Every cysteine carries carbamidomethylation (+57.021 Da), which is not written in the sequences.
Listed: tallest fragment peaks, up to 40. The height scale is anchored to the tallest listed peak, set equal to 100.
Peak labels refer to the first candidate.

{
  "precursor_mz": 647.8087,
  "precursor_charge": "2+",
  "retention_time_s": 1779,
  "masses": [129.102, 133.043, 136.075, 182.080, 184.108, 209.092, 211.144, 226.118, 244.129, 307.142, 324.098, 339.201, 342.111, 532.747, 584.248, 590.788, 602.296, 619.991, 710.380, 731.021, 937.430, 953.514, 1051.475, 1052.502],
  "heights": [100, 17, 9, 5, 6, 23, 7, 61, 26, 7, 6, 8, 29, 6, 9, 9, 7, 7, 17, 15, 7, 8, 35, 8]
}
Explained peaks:
y1 +Y	182.080
y2 +C	342.111
y3 +K[+114.0429]	584.248
y7	1051.475
b2 +DK	244.129
b7	953.514
y2-H2O	324.098
b2-H2O	226.118
internal PL	211.144
internal PLQ	339.201
internal PLQEK[+114.0429]	710.380
immonium C(cam)	133.043
immonium Y	136.075
Proposed peptide: DKPLQEK[+114.0429]CY 0.99
Modified residues: a diglycine remnant of ubiquitin on K7; Molecular formula: C55H87N15O19S; Monoisotopic mass: 1293.6023 Da; Backbone bonds with an ion: 4 of 8; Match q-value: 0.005; Organism: Mus musculus; Observed mass: 1293.603 Da; Peptide ends: one end was not made by the enzyme; Stretches of unproven order: D1-K2, P3-E6

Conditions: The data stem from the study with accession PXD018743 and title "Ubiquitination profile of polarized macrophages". The material is from Mus musculus. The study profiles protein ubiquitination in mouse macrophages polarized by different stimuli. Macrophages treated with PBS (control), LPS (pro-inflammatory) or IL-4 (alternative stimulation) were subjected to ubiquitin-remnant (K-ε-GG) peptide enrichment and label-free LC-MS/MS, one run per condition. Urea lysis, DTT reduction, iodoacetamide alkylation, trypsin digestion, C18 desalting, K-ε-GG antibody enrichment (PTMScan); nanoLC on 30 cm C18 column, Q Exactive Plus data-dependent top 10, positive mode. Experimental condition: material: macrophages; treatment: lipopolysaccharide; extract: K-ε-GG ubiquitin remnant peptide enrichment. Digestion: trypsin. The technique used to fragment the peptides was HCD.